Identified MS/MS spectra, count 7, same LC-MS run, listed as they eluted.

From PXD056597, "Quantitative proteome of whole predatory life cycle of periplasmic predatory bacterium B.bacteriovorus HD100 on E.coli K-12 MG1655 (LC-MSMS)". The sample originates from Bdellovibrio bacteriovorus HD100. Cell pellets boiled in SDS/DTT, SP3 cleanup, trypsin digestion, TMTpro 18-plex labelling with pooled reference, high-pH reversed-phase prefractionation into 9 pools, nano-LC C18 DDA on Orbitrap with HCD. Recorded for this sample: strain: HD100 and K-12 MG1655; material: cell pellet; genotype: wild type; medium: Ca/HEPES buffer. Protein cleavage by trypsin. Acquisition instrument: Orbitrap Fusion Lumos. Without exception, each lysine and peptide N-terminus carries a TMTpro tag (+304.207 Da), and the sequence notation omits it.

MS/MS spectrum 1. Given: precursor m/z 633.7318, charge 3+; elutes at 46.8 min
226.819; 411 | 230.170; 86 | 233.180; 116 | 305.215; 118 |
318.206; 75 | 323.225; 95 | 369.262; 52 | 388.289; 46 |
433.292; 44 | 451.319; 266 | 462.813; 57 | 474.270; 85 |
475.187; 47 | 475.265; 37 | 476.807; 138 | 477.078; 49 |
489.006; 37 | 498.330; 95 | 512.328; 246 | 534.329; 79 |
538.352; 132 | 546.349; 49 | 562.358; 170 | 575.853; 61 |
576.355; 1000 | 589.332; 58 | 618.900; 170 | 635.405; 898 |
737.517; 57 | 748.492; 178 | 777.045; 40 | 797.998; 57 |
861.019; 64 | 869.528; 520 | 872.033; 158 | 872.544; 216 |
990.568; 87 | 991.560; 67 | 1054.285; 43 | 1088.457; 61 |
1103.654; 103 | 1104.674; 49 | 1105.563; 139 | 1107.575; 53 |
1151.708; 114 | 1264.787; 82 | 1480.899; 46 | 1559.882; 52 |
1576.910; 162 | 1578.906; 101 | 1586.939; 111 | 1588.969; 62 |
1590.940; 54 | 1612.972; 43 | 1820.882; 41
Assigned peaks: y1 +K at 451.32; y2 +S at 538.35; y3 +P at 635.41; y3^2+ at 318.21; y4 +L at 748.49; b1 +K at 737.52; b1^2+ at 369.26; b2^2+ +Q at 433.29; b3^2+ +S at 476.81; b4^2+ +A at 512.33; b5 +Q at 1151.71; b5^2+ at 576.36; b6 +L at 1264.79; intact tag at 305.22
Peptide: KQSAQLPSK (0.99)

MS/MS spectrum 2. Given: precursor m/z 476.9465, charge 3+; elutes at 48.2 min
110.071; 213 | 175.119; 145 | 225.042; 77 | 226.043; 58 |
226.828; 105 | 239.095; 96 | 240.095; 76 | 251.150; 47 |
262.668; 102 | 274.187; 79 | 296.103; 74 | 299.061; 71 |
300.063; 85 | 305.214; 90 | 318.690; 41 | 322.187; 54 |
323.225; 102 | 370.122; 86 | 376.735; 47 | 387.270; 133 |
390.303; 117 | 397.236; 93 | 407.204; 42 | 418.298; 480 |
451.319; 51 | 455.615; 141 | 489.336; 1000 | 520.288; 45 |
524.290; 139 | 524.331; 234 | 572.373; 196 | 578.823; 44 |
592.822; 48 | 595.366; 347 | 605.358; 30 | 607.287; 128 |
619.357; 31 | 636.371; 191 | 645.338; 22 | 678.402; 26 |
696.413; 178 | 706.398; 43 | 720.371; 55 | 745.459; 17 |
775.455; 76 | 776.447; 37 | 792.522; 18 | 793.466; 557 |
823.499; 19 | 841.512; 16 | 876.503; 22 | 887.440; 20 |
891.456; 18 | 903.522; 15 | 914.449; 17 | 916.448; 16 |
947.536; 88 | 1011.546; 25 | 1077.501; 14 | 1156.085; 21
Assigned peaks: y1 +R at 175.12; y2 +V at 274.19; y3 +L at 387.27; y4 +H at 524.33; y4^2+ at 262.67; y5 +A at 595.37; y6 +T at 696.41; y7 +P at 793.47; y7^2+ at 397.24; y9 +AM[Oxidation] at 1011.55; b1 +I at 418.30; b2 +A at 489.34; b3 +M[Oxidation] at 636.37; y6-H2O at 678.40; y7-H2O at 775.46; y7-NH3 at 776.45; y8-CH4SO at 876.50; y9-CH4SO at 947.54; b3-CH4SO at 572.37; b6-CH4SO at 841.51; a1 at 390.30; precursor-CH4SO^3+ at 455.62; internal HL at 251.15; internal AHL at 322.19; internal PTAH at 407.20; internal PTAHL at 520.29; internal PTAHLV at 619.36; imm. H at 110.07; intact tag at 305.21
Peptide: IAM[Oxidation]PTAHLVR (0.99)

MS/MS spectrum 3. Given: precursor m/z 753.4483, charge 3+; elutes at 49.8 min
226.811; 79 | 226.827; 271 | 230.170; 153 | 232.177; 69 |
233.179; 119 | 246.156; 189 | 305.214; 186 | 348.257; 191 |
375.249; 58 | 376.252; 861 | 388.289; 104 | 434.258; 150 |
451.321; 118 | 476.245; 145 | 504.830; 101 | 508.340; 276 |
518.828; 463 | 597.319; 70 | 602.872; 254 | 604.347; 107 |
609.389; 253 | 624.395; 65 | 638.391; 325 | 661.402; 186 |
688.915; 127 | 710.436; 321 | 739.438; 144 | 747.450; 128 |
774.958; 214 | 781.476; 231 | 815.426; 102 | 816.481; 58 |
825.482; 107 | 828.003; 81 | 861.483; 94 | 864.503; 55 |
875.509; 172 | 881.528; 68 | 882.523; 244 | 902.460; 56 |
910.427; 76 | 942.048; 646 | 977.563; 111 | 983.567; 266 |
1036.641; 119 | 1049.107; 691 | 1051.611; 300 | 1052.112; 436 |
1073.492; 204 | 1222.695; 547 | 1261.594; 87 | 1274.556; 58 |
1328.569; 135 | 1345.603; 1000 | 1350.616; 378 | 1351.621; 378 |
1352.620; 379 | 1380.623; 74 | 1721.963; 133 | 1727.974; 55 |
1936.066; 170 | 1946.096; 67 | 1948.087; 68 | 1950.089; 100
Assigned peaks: y1 +K at 451.32; y2 +G at 508.34; y3 +T at 609.39; y4 +T at 710.44; y5 +A at 781.48; y6 +T at 882.52; y7 +T at 983.57; y10 +PAA at 1222.70; y11^2+ +K at 828.00; y13^2+ +PM at 942.05; b1 +A at 376.25; b3 +PM at 604.35; b4 +K at 1036.64; b4^2+ at 518.83; b6^2+ +PA at 602.87; b7^2+ +A at 638.39; b8^2+ +T at 688.92; b9^2+ +T at 739.44; b10^2+ +A at 774.96; b11^2+ +T at 825.48; b11-H2O^2+ at 816.48; a1 at 348.26; precursor-H2O^3+ at 747.45; internal PMK at 661.40; intact tag at 305.21
Peptide: APMKPAATTATTGK (0.99)
Likely co-fragmented peptide: EYFASETEAR (2+), giving y2 at 246.16; y4 at 476.25; b2 at 597.32; b4 at 815.43; b5 at 902.46; y8 at 910.43; y9 at 1073.49; b8 at 1261.59

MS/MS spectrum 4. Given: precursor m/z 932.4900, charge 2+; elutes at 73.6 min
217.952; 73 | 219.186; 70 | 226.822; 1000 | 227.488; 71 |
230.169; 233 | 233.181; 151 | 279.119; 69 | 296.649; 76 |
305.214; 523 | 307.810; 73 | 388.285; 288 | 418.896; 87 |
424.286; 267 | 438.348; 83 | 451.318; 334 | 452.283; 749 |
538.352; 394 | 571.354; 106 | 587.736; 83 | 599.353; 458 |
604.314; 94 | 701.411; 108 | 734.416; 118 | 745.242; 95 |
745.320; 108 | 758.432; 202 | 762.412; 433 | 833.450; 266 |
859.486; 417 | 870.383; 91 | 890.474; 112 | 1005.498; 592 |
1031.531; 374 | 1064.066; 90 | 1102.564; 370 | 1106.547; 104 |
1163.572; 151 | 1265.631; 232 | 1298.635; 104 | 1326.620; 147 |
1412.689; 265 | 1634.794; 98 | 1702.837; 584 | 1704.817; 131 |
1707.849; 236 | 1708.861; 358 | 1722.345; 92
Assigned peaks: y1 +K at 451.32; y2 +S at 538.35; y3 +Y at 701.41; y4 +G at 758.43; y5 +T at 859.49; y7 +GD at 1031.53; y8 +A at 1102.56; y9 +Y at 1265.63; y10 +F at 1412.69; b1 +F at 452.28; b2 +F at 599.35; b3 +Y at 762.41; b4 +A at 833.45; b5 +G at 890.47; b6 +D at 1005.50; b7 +T at 1106.55; b8 +G at 1163.57; b9 +Y at 1326.62; a1 at 424.29; a2 at 571.35; a3 at 734.42; a9 at 1298.64; intact tag at 305.21
Peptide: FFYAGDTGYSK (0.99)

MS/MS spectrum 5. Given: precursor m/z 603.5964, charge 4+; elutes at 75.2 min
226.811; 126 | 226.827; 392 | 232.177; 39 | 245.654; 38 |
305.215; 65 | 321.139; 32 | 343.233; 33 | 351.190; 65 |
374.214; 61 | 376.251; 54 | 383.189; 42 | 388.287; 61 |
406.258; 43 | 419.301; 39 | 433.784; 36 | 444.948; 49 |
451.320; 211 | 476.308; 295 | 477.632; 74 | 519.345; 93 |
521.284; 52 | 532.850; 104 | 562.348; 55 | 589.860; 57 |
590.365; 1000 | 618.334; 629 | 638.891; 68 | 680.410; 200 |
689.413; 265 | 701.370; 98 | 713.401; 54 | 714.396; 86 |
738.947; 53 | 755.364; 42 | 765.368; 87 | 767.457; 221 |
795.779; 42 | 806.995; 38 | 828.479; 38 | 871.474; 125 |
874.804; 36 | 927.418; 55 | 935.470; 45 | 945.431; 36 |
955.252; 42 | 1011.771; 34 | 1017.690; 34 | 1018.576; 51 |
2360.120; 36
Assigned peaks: y3 +QAR at 374.21; y4 +F at 521.28; y5 +P at 618.33; y6 +M[Oxidation] at 765.37; y6^2+ at 383.19; y8 +GL at 935.47; b3^2+ +KVD at 476.31; b4^2+ +I at 532.85; b5^2+ +D at 590.37; b6^2+ +P at 638.89; b7^2+ +T at 689.41; b8^2+ +V at 738.95; b9^2+ +G at 767.46; y6-CH4SO at 701.37; y6-CH4SO^2+ at 351.19; y8-CH4SO at 871.47; b7-H2O^2+ at 680.41; intact tag at 305.22
Peptide: KVDIDPTVGLM[Oxidation]PFQAR (0.99)

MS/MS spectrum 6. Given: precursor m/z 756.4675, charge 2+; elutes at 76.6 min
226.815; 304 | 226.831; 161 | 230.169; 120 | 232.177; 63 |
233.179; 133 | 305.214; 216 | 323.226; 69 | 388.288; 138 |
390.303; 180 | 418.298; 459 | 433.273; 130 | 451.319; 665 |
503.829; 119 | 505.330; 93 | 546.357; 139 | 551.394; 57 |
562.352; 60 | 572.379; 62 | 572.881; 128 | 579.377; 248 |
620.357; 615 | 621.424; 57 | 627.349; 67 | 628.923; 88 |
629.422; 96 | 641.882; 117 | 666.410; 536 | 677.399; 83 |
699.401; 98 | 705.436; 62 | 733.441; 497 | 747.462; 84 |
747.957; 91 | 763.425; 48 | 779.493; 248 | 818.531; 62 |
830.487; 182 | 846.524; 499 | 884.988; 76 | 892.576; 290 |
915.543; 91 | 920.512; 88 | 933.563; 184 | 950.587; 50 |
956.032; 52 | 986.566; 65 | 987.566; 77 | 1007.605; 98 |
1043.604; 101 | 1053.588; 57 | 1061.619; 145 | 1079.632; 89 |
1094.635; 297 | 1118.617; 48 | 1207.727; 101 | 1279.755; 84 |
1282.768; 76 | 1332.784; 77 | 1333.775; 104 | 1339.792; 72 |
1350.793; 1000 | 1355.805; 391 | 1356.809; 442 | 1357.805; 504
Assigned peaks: y1 +K at 451.32; y2 +Q at 579.38; y3 +S at 666.41; y4 +L at 779.49; y5 +L at 892.58; y6 +D at 1007.61; y7 +S at 1094.64; b1 +L at 418.30; b2 +S at 505.33; b3 +D at 620.36; b4 +L at 733.44; b5 +L at 846.52; b6 +S at 933.56; b7 +Q at 1061.62; y2-NH3 at 562.35; b6-H2O at 915.54; b7-H2O at 1043.60; a1 at 390.30; a5 at 818.53; precursor-H2O^2+ at 747.46; precursor-NH3^2+ at 747.96; intact tag at 305.21
Peptide: LSDLLSQK (0.99)

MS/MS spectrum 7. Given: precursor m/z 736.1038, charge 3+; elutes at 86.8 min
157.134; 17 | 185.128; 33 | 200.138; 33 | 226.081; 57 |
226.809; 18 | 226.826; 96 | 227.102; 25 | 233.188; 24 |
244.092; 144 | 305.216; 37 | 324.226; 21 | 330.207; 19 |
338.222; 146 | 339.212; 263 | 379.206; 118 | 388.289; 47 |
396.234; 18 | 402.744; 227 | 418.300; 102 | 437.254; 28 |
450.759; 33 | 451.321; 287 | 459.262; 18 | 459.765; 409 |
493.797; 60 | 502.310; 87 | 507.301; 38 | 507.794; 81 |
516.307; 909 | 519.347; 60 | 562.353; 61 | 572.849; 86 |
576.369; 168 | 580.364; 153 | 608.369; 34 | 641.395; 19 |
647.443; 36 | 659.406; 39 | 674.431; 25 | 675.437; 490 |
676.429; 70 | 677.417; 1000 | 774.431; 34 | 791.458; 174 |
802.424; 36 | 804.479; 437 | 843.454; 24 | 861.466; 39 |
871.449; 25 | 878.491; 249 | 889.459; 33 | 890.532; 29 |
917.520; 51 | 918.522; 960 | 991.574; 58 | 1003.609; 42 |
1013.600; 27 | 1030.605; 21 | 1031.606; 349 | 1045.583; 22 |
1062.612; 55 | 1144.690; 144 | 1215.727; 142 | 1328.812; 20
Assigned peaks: y1 +K at 451.32; y2 +E at 580.36; y3 +P at 677.42; y3^2+ at 339.21; y4 +N at 791.46; y4^2+ at 396.23; y5 +S at 878.49; y6 +I at 991.57; y7 +A at 1062.61; b1 +L at 418.30; b2 +T at 519.35; b3 +G at 576.37; b4 +V at 675.44; b5 +E at 804.48; b6 +N at 918.52; b7 +L at 1031.61; b8 +L at 1144.69; b9 +A at 1215.73; b10 +I at 1328.81; y2-H2O at 562.35; y3-H2O at 659.41; y3-H2O^2+ at 330.21; y4-NH3 at 774.43; y5-NH3 at 861.47; y7-NH3 at 1045.58; b7-H2O at 1013.60; a4 at 647.44; a6 at 890.53; a7 at 1003.61; internal LA-CO at 157.13; internal LA at 185.13; internal EN-H2O at 226.08; internal PE at 227.10; internal EN at 244.09; intact tag at 305.22
Peptide: LTGVENLLAISNPEK (0.99)